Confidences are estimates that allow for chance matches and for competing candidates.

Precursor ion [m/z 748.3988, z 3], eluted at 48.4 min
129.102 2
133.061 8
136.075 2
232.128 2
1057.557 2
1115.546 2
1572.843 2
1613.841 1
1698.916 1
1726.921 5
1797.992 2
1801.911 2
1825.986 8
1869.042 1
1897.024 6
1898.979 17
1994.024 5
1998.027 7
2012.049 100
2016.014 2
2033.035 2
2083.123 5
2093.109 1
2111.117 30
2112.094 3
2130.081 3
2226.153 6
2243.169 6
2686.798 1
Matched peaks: y1 = 133.06; y2 = 232.13; b10 = 1115.55; y14-H2O = 1572.84; a15 = 1698.92; b15 = 1726.92; a16 = 1797.99; b16 = 1825.99; b17 = 1897.02; b18-H2O = 1994.02; b18 = 2012.05; y18-NH3 = 2016.01; y18 = 2033.04; a19 = 2083.12; b19-H2O = 2093.11; b19 = 2111.12; y19-H2O = 2112.09; y19 = 2130.08; prec = 2243.17
Best candidate: LPNDGRFTVDKDRLVVADVN (90%)
PTMs: none; Molecular formula: C97H159N29O32; Share of listed intensity explained: 83%; Bond coverage: 8 of 19; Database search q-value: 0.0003; Taxon: Bos taurus; Residues the ladder does not order: N3-D10, K11-V15

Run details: Sample organism: Bos taurus. The peptides were analyzed without enzymatic digestion.